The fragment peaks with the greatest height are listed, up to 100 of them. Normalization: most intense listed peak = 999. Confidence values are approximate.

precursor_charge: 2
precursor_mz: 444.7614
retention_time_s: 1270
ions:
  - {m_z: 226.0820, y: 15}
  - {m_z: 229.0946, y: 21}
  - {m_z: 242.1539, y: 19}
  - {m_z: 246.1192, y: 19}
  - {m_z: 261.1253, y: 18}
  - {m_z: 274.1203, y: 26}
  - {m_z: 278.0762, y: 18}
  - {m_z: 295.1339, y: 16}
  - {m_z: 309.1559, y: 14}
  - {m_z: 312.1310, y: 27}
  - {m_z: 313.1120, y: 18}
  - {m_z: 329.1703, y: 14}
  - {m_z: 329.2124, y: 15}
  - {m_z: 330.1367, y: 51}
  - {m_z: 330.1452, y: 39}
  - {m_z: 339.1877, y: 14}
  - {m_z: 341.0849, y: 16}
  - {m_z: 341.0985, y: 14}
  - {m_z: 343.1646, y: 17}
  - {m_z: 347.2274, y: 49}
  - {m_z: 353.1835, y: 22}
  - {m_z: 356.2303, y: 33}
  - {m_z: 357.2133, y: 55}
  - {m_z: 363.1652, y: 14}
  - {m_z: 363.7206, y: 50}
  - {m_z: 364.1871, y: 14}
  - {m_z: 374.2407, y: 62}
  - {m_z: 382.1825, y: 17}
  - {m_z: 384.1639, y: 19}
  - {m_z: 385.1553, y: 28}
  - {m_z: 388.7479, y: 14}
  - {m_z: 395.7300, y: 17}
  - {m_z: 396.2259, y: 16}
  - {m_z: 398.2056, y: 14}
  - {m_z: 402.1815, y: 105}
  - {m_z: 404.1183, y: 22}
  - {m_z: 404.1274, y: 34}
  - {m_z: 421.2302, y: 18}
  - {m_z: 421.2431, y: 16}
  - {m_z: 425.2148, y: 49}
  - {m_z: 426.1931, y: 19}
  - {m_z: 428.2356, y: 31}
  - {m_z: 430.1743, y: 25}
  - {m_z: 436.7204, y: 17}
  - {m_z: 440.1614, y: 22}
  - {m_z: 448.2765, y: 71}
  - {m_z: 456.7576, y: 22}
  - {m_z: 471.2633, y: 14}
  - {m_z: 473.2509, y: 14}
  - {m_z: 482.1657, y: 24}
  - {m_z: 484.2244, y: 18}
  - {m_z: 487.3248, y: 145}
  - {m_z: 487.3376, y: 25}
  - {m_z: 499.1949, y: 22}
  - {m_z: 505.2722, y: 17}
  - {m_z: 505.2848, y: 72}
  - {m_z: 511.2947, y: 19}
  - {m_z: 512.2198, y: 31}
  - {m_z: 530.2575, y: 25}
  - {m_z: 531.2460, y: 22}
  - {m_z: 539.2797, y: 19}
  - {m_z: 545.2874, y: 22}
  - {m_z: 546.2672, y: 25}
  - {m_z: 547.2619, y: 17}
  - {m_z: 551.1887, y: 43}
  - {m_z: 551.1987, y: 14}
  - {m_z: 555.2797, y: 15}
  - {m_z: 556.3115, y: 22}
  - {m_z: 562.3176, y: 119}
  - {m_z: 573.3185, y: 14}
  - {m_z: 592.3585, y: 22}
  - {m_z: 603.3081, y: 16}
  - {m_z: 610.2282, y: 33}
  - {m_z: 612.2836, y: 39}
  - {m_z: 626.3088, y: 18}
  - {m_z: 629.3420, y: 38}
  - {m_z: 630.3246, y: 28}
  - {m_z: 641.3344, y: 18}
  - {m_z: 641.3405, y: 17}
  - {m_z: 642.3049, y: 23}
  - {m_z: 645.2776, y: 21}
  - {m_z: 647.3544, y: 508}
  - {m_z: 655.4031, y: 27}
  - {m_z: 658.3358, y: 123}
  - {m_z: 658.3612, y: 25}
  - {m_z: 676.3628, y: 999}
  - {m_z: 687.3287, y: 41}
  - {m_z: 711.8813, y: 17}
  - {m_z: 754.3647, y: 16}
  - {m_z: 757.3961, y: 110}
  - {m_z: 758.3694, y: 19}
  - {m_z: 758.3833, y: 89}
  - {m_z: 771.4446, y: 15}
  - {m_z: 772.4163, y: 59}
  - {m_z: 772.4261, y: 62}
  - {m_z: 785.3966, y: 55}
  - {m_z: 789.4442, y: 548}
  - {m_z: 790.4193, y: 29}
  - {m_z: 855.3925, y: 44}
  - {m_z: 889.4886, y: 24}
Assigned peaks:
ion	m/z
y3	347.2274
y4	448.2765
y5	562.3176
y6	676.3628
y7	789.4442
y5-NH3	545.2874
y7-NH3	772.4163
Sequence: VLNNTLSK - almost certain, 98%
Chemical formula: C38H69N11O13
Monoisotopic mass: 887.5076 Da
Explained intensity: 37%
Backbone bonds with an ion: 5 of 7
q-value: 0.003
Protein: Lipoprotein (D1632_14980, A0A3M7LA18)
Observed mass: 887.508 Da

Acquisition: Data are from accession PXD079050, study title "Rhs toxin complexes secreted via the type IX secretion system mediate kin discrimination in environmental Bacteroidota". Sample source (organism): Chryseobacterium nematophagum. Conditions of this sample: material: culture supernatant (secreted proteins); genotype: wild type; time: overnight culture; extract: TCA precipitation. Digestion protease: trypsin. Note that the instrument was timsTOF HT.